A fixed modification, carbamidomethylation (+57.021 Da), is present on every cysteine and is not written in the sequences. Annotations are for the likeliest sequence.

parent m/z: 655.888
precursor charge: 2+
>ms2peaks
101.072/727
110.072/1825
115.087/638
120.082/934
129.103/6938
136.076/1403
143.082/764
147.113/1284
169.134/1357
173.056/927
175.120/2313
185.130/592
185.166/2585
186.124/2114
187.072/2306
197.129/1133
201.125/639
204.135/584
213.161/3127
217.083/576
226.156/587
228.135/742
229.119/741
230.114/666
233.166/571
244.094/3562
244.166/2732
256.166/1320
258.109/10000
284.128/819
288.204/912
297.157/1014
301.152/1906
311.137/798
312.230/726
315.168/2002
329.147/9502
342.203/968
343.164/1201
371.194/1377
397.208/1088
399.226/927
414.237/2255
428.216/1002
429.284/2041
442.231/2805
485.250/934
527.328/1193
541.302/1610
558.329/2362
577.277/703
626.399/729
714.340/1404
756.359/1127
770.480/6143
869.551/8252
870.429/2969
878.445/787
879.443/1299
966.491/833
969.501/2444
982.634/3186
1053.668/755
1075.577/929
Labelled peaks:
258.11 b3
329.15 b4
869.55 y8
129.10 y1-H2O
770.48 y7
982.63 y9
213.16 int(IV)
442.23 b5
244.17 y2
185.17 int(IV-CO)
558.33 y5
187.07 b2
414.24 a5
186.12 int(GK)
429.28 y4
315.17 int(EGK)
301.15 a4
541.30 b6
371.19 int(DAAI)
256.17 int(AAI)
147.11 y1
297.16 int(EGK-H2O)
342.20 int(LVE)
399.23 int(LVEG)
311.14 b4-H2O
143.08 int(AA)
1053.67 y10
229.12 int(VE)
312.23 int(VLV)
230.11 a3
201.13 int(VE-CO)
115.09 int(AA-CO)
185.13 int(AI)
226.16 y2-H2O
Match: ADAAIVLVEGKPK (confident, 99%)
Calculated mass: 1309.7606 Da | Explained intensity: 70% | Backbone bonds with an ion: 9 of 12 | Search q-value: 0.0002 | Taxon: Streptomyces rimosus | Neutral mass: 1309.761 Da

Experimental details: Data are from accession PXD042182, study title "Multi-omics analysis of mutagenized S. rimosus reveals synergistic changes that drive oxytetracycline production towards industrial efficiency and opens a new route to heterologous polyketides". Species: Streptomyces rimosus subsp. rimosus. The protease here was trypsin. Instrument | Q Exactive HF. Multiply charged fragments may be listed at their singly charged m/z, since the data were charge-deconvoluted.